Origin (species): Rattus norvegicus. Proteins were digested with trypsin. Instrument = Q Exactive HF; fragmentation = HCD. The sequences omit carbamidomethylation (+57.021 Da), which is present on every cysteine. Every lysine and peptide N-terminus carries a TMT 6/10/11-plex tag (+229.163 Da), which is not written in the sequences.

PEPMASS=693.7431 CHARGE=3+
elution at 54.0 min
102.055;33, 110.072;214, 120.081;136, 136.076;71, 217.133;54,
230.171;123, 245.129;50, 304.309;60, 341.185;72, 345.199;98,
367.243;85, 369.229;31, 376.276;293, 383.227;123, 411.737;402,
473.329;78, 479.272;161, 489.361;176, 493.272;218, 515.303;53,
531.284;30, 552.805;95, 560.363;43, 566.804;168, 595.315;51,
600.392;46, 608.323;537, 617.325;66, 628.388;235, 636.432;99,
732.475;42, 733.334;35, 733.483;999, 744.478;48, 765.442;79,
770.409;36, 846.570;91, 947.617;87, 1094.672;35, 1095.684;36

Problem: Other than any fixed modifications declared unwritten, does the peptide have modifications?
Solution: Yes, the peptide bears deamidation on N1.

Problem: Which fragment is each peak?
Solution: 733.483 = y4, 608.323 = b9-H2O²⁺, 411.737 = b6²⁺, 376.276 = y1, 628.388 = b4, 493.272 = b7²⁺, 110.072 = immonium H, 489.361 = y2, 566.804 = b8²⁺, 120.081 = immonium F, 383.227 = b5²⁺, 230.171 = cleaved tag, 636.432 = y3, 345.199 = b1, 846.570 = y5, 947.617 = y6, 367.243 = y4²⁺, 765.442 = b5, 136.076 = immonium Y, 617.325 = b9²⁺, 217.133 = int. PF-CO, 515.303 = b3, 245.129 = int. PF, 600.392 = a4, 1095.684 = y7+i, 1094.672 = y7

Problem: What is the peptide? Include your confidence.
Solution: N(+0.98)GLLHGYFTLPFLK (firm)

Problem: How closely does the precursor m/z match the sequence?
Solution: Error +5.0 ppm vs. calculated m/z 693.7396.